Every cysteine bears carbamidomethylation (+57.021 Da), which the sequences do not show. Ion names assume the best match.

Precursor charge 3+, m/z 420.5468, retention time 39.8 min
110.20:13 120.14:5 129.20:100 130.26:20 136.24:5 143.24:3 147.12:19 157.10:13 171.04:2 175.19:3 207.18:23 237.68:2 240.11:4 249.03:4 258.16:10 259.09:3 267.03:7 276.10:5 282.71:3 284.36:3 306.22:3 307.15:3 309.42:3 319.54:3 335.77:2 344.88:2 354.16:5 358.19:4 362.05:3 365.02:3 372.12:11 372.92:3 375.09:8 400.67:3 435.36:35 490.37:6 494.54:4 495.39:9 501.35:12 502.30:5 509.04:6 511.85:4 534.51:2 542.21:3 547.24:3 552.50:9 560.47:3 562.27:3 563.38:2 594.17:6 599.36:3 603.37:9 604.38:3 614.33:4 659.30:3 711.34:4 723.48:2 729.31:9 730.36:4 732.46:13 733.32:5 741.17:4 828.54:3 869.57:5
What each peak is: 147.12 y1, 276.10 y2, 490.37 y4, 603.37 y5, 732.46 y6, 869.57 y7, 435.36 y7++, 552.50 y9++, 157.10 b2, 258.16 y2-H2O, 129.20 a2 or y1-H2O, 110.20 H immonium, 120.14 F immonium, 604.38 y5 M+1, 733.32 y6 M+1
Best match: GVSFHEIDVEK (confidence 99%)
Molecular formula: C56H86N14O19
Monoisotopic mass: 1258.6194 Da
Precursor mass error: -0.6 ppm
Share of listed intensity explained: 52%
Bond coverage: 7 of 10
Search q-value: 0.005
Organism: Methylorubrum extorquens
Observed mass: 1258.619 Da

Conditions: Sample species: Methylorubrum extorquens PA1. The proteins were cleaved with trypsin. Tandem mass spectra were obtained on Orbitrap Fusion by means of HCD fragmentation. Fragment tolerance: 0.5 m/z.